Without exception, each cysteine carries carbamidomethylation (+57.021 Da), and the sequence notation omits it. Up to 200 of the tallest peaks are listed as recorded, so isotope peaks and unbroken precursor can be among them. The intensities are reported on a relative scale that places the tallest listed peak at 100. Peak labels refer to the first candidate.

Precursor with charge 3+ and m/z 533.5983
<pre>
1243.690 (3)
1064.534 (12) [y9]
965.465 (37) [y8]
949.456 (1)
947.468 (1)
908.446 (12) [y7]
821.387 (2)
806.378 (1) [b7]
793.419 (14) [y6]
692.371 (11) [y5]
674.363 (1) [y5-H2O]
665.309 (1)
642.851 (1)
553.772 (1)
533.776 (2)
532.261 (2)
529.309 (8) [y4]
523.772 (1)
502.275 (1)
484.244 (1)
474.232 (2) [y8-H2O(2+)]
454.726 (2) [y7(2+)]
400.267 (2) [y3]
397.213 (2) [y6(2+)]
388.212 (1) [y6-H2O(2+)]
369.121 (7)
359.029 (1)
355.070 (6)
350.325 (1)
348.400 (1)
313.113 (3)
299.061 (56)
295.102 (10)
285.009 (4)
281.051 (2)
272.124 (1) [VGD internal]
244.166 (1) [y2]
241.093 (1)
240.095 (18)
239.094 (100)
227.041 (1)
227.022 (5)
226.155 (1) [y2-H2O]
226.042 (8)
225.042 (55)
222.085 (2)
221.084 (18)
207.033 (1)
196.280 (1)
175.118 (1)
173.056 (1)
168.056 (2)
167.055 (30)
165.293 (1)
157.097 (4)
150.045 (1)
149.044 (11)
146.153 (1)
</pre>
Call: NTYRVGDTYERPK [90%]
PTMs: none | Formula: C69H107N21O23 | Calculated monoisotopic mass: 1597.7849 Da | Precursor error: -7.4 ppm | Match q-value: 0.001 | From protein: Fibronectin (FN1, P02751) | Protein positions: 104-116 | Species: Homo sapiens | Specificity: one end was not made by the enzyme

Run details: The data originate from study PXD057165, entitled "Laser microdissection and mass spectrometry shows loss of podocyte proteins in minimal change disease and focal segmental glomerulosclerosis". The sample was taken from Homo sapiens. Protein digestion was performed with trypsin. Measured on Q Exactive.